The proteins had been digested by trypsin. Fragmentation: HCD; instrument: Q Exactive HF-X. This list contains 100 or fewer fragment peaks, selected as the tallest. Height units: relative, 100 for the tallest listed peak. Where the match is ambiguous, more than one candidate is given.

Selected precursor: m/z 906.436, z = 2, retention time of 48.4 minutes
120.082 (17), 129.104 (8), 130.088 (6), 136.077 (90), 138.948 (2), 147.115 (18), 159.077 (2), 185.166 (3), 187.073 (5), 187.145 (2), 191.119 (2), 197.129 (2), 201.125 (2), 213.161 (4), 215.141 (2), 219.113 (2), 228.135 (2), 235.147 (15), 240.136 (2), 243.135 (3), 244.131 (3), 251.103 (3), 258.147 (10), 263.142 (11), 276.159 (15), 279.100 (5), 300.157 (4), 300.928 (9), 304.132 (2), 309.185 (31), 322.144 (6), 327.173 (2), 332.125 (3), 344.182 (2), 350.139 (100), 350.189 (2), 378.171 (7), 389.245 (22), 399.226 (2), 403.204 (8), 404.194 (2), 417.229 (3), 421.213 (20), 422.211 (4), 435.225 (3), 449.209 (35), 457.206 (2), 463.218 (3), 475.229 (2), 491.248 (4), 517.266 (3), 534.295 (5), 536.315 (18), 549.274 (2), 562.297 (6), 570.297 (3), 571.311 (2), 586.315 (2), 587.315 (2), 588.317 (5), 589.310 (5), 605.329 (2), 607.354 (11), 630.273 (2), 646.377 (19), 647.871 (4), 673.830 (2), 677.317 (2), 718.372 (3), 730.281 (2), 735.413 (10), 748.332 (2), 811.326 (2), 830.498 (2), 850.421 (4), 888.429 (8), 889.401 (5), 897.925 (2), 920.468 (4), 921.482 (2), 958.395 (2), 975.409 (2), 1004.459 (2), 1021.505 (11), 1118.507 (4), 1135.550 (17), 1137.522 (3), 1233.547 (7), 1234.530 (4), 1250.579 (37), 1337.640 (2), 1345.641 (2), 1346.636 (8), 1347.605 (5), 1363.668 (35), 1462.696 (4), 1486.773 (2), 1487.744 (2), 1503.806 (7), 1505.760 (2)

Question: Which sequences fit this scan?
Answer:
  ADYVLDNNGDQAFLEK: secure, 99%

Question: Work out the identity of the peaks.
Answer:
imm. F: 120.082
y1-H2O+: 129.104
y1-NH3+: 130.088
imm. Y: 136.077
y1+: 147.115
a2+: 159.077
internal-VL-CO: 185.166
b2+: 187.073
internal-AF-CO: 191.119
internal-VL: 213.161
internal-LE-CO: 215.141
internal-AF: 219.113
internal-YV-CO: 235.147
internal-LE: 243.135
internal-DY-CO: 251.103
y2-H2O+: 258.147
internal-YV: 263.142
y2+: 276.159
internal-DY: 279.100
a3+: 322.144
b3-H2O+: 332.125
b3+: 350.139
internal-DYV: 378.171
y3+: 389.245
a4+: 421.213
b4+: 449.209
a5+: 534.295
y4+: 536.315
b5+: 562.297
y5+: 607.354
b6+: 677.317
y6+: 735.413
prec-NH3++: 897.925
y9+: 1021.505
y10+: 1135.550
y11-NH3+: 1233.547
y11+: 1250.579
y12-NH3+: 1346.636
y12+: 1363.668